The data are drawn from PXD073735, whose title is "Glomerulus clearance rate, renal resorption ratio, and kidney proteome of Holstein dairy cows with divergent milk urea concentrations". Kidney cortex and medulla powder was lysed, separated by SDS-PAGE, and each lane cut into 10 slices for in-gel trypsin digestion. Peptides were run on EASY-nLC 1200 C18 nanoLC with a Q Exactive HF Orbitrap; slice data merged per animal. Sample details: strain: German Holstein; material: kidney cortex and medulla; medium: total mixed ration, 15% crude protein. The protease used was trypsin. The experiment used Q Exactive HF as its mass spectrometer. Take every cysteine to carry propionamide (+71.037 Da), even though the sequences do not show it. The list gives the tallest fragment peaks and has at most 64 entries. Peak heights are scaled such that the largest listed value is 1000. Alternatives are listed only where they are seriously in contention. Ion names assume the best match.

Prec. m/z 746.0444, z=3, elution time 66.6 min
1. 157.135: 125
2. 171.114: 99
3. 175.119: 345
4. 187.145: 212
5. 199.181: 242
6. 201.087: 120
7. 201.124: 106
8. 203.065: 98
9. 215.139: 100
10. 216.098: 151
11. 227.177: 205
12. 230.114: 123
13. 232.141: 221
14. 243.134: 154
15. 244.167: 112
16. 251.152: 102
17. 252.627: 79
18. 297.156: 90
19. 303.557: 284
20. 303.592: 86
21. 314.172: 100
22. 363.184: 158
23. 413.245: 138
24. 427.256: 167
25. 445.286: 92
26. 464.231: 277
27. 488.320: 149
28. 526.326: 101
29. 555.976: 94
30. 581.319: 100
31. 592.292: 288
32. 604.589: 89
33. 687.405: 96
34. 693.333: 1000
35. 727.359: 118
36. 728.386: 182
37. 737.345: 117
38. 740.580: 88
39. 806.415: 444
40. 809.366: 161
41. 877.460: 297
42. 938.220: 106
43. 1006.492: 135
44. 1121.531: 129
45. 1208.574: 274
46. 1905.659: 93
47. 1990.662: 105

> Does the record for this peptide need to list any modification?
Nope.

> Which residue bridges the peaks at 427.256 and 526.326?
The observed gap, 99.070, agrees with the residue mass of valine (V), 99.068.

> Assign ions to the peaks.
175.119 = y1; 232.141 = y2; 363.184 = y3; 464.231 = y4; 592.292 = y5; 693.333 = y6; 806.415 = y7; 877.460 = y8; 1006.492 = y9; 1121.531 = y10; 1208.574 = y11; 227.177 = b2; 427.256 = b4; 526.326 = b5; 199.181 = a2; 171.114 = int(AV); 187.145 = int(IT-CO); 201.087 = int(EA); 201.124 = int(VT); 215.139 = int(IT); 216.098 = int(SQ); 230.114 = int(TQ); 243.134 = int(LE); 314.172 = int(LEA)

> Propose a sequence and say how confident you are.
#1 LLEAVTSQSVSDEAITQTMGR (99%)